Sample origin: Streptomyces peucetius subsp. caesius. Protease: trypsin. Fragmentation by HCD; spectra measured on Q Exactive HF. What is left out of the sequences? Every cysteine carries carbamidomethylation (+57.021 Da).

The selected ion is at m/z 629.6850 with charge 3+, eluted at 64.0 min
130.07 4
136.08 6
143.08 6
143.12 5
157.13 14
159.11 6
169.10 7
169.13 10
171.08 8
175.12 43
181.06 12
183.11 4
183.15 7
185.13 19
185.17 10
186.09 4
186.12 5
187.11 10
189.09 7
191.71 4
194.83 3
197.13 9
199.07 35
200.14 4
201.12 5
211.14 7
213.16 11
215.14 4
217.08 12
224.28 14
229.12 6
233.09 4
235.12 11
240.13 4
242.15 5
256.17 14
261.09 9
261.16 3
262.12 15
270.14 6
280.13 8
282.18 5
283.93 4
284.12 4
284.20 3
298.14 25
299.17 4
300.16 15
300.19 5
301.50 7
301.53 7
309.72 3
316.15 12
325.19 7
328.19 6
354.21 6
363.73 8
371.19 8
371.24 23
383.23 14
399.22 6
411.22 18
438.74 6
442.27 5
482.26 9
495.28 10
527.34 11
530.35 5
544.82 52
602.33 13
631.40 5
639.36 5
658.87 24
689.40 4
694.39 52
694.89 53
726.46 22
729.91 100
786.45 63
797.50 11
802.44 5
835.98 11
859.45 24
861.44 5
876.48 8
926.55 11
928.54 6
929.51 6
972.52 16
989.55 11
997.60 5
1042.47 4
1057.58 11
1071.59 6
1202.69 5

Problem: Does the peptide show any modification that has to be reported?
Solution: None to report.

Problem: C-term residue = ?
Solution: The residue is arginine (R).

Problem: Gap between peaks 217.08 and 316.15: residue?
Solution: Subtraction gives 99.07, which matches the residue mass of valine (V) (99.07).

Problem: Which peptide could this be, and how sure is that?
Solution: {"ESVLAALDVLGYERPVR": "confident, 99%"}

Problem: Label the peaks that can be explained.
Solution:
* 175.12 = y1
* 371.24 = y3
* 186.12 = y3²⁺
* 527.34 = y4
* 438.74 = y7²⁺
* 989.55 = y8
* 495.28 = y8²⁺
* 544.82 = y9²⁺
* 602.33 = y10²⁺
* 658.87 = y11²⁺
* 694.39 = y12²⁺
* 729.91 = y13²⁺
* 786.45 = y14²⁺
* 835.98 = y15²⁺
* 217.08 = b2
* 316.15 = b3
* 354.21 = y3-NH3
* 639.36 = y5-NH3
* 859.45 = y7-NH3
* 972.52 = y8-NH3
* 1071.59 = y9-NH3
* 199.07 = b2-H2O
* 298.14 = b3-H2O
* 411.22 = b4-H2O
* 482.26 = b5-H2O
* 189.09 = a2
* 143.08 = AA internal
* 157.13 = LA-CO internal
* 159.11 = SV-CO internal
* 169.10 = SV-H2O internal
* 169.13 = PV-CO internal
* 185.13 = LA internal
* 185.17 = VL-CO internal
* 187.11 = SV internal
* 197.13 = PV internal
* 201.12 = LD-CO internal
* 213.16 = VL internal
* 229.12 = LD internal
* 256.17 = LAA internal
* 282.18 = SVL-H2O internal
* 300.16 = ALD internal
* 300.19 = SVL internal
* 328.19 = LDV internal
* 371.19 = AALD internal
* 136.08 = immonium Y
* 694.89 = y12²⁺ iso1

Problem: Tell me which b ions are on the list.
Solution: b2 and b3.

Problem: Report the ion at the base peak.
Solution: m/z 729.91 is identified as y13²⁺, representing the last 13 residues (AALDVLGYERPVR), charge 2+.